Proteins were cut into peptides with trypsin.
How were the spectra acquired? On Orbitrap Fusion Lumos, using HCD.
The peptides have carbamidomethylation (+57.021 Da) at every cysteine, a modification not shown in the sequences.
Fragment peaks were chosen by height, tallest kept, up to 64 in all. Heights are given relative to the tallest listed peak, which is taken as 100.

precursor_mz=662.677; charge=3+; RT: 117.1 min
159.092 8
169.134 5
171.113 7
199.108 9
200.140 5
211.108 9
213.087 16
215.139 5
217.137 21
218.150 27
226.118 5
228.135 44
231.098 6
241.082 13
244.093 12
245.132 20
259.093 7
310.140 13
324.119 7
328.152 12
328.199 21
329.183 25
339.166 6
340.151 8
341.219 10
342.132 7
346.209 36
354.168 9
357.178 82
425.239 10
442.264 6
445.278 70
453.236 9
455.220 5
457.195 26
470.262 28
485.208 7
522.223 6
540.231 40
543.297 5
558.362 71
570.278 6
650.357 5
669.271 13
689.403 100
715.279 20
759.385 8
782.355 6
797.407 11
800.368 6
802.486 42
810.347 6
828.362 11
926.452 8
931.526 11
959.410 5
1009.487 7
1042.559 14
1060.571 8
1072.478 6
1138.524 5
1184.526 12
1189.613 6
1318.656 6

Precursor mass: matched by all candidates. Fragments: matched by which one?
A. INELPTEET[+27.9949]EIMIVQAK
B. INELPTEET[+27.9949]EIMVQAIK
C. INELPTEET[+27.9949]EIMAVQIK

A, which is INELPTEET[+27.9949]EIMIVQAK. Looking at matched b and y ions, we get 16 for A, 13 for B and 13 for C.

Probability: 0.90
Annotated peaks:
218.150	y2
346.209	y3
445.278	y4
558.362	y5
689.403	y6
802.486	y7
931.526	y8
1060.571	y9
1189.613	y10
1318.656	y11
228.135	b2
357.178	b3
470.262	b4
797.407	b7
926.452	b8
1184.526	b10
328.199	y3-H2O
1042.559	y9-H2O
211.108	b2-NH3
339.166	b3-H2O
340.151	b3-NH3
453.236	b4-NH3
650.357	b6-H2O
200.140	a2
329.183	a3
442.264	a4
171.113	internal PT-CO
199.108	internal PT
213.087	internal TE-H2O
217.137	internal IM-CO
231.098	internal TE
241.082	internal EE-H2O
244.093	internal NE
245.132	internal IM
259.093	internal EE
310.140	internal PTE-H2O
328.152	internal PTE
341.219	internal IVQ
457.195	internal PTEE
715.279	internal PTEET[+27.9949]E